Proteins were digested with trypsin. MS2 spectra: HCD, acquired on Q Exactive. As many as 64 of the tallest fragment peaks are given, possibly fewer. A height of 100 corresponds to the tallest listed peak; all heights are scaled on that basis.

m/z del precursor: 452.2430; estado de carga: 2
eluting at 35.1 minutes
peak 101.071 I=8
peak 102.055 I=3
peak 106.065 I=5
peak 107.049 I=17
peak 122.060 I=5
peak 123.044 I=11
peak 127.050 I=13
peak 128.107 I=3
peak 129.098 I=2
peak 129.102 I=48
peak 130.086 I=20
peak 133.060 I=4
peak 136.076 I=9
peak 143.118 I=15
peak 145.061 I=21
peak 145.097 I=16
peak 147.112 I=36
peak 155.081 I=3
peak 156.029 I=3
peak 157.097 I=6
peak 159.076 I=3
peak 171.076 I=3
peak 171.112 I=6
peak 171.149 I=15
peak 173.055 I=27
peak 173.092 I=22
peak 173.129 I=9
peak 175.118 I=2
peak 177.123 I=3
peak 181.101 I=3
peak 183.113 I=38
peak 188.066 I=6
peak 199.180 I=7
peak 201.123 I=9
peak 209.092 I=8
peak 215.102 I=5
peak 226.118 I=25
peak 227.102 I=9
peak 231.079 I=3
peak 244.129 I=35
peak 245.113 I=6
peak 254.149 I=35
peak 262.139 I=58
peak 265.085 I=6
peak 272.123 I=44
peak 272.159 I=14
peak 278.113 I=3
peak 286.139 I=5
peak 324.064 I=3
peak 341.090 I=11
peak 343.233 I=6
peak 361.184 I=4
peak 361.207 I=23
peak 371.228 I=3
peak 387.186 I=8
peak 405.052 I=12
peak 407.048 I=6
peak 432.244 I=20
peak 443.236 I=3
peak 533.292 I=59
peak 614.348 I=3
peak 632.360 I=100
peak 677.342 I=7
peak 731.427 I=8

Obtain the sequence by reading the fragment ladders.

For the precursor at m/z 452.2430 in charge state 2+, the neutral mass is 902.471 Da.

y series (read from the C-terminus; start 19.018, water plus a proton):
y1 147.112: +128.094 = K
y2 262.139: +115.027 = D
y3 361.207: +99.068 = V
y4 432.244: +71.037 = A
y5 533.292: +101.048 = T
y6 632.360: +99.068 = V
y7 731.427: +99.067 = V
Remaining mass between the last y ion and MH+: 172.05 = perhaps D + G (order unknown)

Start at 1.007 (a proton) and follow the b series from the N-terminus:
b2 173.055: +172.048 = perhaps D + G (order unknown)
b3 272.123: +99.068 = V

Combined: (172.048 Da)VVTAVDK. These steps give only the mass of each gap.

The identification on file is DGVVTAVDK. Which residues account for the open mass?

DG weighs 172.048, for the gap of 172.048.
Peptide mass: 902.471 Da (calculated).

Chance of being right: 0.99
Interpreted peaks:
| m/z | ion |
|---|---|
| 129.102 | y1-H2O |
| 130.086 | y1-NH3 |
| 143.118 | AV-CO internal |
| 145.061 | a2 |
| 145.097 | TA-CO internal |
| 147.112 | y1 |
| 155.081 | TA-H2O internal |
| 157.097 | GV internal |
| 171.112 | AV internal |
| 173.055 | b2 |
| 173.092 | TA internal |
| 173.129 | VT-CO internal |
| 183.113 | VT-H2O internal |
| 201.123 | VT internal |
| 215.102 | VD internal |
| 244.129 | a3 |
| 245.113 | y2-NH3 |
| 254.149 | VTA-H2O internal |
| 262.139 | y2 |
| 272.123 | b3 |
| 272.159 | VTA internal |
| 286.139 | AVD internal |
| 361.207 | y3 |
| 371.228 | VVTA internal |
| 387.186 | TAVD internal |
| 432.244 | y4 |
| 443.236 | prec-H2O^2+ |
| 533.292 | y5 |
| 614.348 | y6-H2O |
| 632.360 | y6 |
| 731.427 | y7 |